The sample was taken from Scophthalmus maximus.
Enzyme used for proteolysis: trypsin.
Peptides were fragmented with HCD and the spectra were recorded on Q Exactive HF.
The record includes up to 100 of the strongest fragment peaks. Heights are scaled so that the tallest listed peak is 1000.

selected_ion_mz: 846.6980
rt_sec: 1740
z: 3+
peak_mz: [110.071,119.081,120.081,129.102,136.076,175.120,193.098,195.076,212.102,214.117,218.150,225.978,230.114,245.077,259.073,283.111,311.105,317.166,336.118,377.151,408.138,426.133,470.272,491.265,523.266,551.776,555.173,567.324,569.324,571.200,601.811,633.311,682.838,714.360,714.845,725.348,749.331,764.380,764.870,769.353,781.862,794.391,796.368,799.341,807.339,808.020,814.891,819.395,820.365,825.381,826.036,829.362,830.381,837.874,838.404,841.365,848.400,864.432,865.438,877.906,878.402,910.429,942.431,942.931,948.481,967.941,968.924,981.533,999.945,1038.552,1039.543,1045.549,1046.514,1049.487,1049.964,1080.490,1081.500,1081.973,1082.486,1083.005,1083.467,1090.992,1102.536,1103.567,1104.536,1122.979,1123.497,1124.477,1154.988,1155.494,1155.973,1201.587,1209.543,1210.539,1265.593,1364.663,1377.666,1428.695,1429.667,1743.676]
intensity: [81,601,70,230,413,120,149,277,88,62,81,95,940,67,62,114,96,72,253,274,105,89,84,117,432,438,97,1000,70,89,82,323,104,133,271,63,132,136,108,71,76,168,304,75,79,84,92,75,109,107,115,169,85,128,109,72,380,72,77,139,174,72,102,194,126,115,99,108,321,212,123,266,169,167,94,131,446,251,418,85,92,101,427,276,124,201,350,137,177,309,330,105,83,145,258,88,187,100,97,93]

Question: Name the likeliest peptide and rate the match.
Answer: TQM[Oxidation]YDEYYYYGPPHM[Oxidation]PPPTR
ID confidence: firm

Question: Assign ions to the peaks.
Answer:
110.071 immonium H
136.076 immonium Y
175.120 y1
212.102 b2-H2O
230.114 b2
377.151 b3
408.138 YDE internal
426.133 M[Oxidation]YD internal
470.272 y4
491.265 y9-CH4SO^2
523.266 y9^2
551.776 y10^2
555.173 M[Oxidation]YDE internal
567.324 y5
571.200 YDEY internal
633.311 y11^2
682.838 y12-CH4SO^2
714.360 y6
714.845 y12^2
796.368 y13^2
877.906 y14^2
878.402 y14^2 isotope
910.429 y15-CH4SO^2
942.431 y15^2
942.931 y15^2 isotope
948.481 y8
967.941 y16-CH4SO^2
981.533 y9-CH4SO
999.945 y16^2
1038.552 y10-CH4SO
1102.536 y10
1154.988 y18^2
1155.494 y18^2 isotope
1265.593 y11
1428.695 y12

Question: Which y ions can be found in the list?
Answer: y1, y4, y5, y6, y8, y9, y10, y11, y12, y13, y14, y15, y16 and y18.

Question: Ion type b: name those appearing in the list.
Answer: b2 and b3.

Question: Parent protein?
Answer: Sorting nexin-14 (F2P81_003469, A0A6A4TNG5), residues 457 to 476 (not unique: other genes encoding it, 1).

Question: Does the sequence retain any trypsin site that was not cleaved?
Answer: Missed cleavages: none.